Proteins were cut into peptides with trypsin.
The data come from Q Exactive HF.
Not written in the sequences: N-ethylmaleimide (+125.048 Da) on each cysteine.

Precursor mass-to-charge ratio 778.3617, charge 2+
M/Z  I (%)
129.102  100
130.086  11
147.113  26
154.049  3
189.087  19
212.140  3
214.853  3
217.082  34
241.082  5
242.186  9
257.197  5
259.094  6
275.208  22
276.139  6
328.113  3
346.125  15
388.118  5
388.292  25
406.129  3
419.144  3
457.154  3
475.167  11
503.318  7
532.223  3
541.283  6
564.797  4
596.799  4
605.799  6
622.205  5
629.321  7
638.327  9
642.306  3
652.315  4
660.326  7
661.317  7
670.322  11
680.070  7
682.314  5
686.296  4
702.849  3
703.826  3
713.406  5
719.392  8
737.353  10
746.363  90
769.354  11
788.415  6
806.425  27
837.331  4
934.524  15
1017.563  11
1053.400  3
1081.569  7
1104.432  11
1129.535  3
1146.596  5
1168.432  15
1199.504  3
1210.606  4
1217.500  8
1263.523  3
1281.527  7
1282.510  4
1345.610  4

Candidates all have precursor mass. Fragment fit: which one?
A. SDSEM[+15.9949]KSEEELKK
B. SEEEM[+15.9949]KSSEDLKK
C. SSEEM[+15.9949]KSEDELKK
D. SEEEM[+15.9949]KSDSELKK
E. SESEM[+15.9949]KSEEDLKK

Best fit: B

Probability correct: 0.99
Fragment matches: 129.102 y1-H2O, 130.086 y1-NH3, 147.113 y1, 189.087 a2, 217.082 b2, 241.082 internal-EE-H2O, 242.186 internal-LK, 257.197 y2-H2O, 259.094 internal-EE, 275.208 y2, 276.139 internal-M[+15.9949]K, 328.113 b3-H2O, 346.125 b3, 388.118 internal-EEM[+15.9949]-H2O, 388.292 y3, 406.129 internal-EEM[+15.9949], 419.144 internal-SSED, 457.154 b4-H2O, 475.167 b4, 503.318 y4, 541.283 y9++, 596.799 y10-H2O++, 605.799 y10++, 622.205 b5, 638.327 y11-CH4SO++, 661.317 y11-H2O++, 670.322 y11++, 686.296 b6-CH4SO, 719.392 y6, 746.363 parent-CH4SO++, 769.354 parent-H2O++, 788.415 y7-H2O, 806.425 y7, 837.331 b7, 934.524 y8, 1017.563 y9-CH4SO, 1053.400 b9, 1081.569 y9, 1104.432 b10-CH4SO, 1146.596 y10-CH4SO, 1168.432 b10, 1210.606 y10, 1281.527 b11, 1345.610 b12-CH4SO